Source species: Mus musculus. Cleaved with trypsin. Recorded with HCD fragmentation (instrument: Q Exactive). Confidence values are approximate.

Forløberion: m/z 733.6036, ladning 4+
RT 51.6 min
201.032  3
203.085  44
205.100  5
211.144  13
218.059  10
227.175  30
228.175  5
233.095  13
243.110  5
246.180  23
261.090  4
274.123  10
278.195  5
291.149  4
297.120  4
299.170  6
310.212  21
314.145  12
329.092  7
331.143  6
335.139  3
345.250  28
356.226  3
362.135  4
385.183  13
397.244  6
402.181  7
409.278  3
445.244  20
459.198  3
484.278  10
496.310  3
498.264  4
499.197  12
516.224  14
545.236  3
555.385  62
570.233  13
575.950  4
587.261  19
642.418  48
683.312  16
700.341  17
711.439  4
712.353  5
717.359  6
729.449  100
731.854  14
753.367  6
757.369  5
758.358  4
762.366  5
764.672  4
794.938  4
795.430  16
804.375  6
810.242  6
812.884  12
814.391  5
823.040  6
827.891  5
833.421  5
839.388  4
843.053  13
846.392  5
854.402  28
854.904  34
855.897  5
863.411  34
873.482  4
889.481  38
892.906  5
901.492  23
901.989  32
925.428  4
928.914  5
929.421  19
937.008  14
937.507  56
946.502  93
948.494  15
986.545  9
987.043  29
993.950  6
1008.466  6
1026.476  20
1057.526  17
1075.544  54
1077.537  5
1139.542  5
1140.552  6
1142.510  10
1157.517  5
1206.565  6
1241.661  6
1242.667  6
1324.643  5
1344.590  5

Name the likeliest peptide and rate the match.
AMAQNAIK[+114.0429]AMHQSQTMEGC[+57.0215]SSPIVVK
Est. probability: 99%

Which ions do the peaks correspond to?
729.449 y7
946.502 y9
555.385 y5
1075.544 y10
642.418 y6
203.085 b2
889.481 y8
854.904 b15-NH3++
863.411 b15++
345.250 y3
854.402 b15-H2O++
246.180 y2
310.212 int PIV
445.244 y8++
587.261 b6
700.341 b7
1057.526 y10-H2O
683.312 b7-NH3
516.224 b5
211.144 int PI
385.183 int AQNA
233.095 int TM
570.233 b6-NH3
499.197 b5-NH3
314.145 int AQN
812.884 b14++
274.123 b3
218.059 int GC[+57.0215]
402.181 b4
331.143 int MAQ
299.170 int NAI
804.375 b14-NH3++
397.244 int SPIV
278.195 y5++
243.110 int QN
205.100 int TM-CO
261.090 int ME
711.439 y7-H2O
362.135 int TME
409.278 int PIVV
356.226 y7-H2O++